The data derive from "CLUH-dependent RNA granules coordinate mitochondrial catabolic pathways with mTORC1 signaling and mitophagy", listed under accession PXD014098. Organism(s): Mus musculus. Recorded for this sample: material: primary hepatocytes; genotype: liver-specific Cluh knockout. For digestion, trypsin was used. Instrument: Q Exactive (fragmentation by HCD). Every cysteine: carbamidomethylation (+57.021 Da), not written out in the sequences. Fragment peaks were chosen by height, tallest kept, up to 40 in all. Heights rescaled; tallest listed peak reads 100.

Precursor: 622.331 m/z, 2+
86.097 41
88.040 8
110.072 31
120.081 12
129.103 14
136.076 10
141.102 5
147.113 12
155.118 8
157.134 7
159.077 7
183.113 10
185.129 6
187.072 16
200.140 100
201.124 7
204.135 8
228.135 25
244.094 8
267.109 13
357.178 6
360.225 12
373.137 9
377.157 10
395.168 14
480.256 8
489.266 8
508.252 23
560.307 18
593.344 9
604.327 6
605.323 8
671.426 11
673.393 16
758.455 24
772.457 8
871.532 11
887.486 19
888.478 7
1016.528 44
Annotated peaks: 147.11 is y1, 204.14 is y2, 360.23 is y4, 489.27 is y5, 560.31 is y6, 673.39 is y7, 772.46 is y8, 887.49 is y9, 1016.53 is y10, 228.14 is b2, 357.18 is b3, 129.10 is y1-H2O, 200.14 is a2, 157.13 is internal IA-CO, 159.08 is internal Q(+0.98)G-CO, 185.13 is internal IA, 187.07 is internal Q(+0.98)G, 86.10 is imm. L/I, 88.04 is imm. D
Leading candidate: NIEDVIAQ(+0.98)GVGK
Chance of being right: 0.99
Other possibilities: none
Molecular formula: C53H90N14O20 | Calculated monoisotopic mass: 1242.6456 Da | Share of listed intensity explained: 61% | Neutral mass: 1242.647 Da | Residues the ladder does not order: N1-I2, G9-V10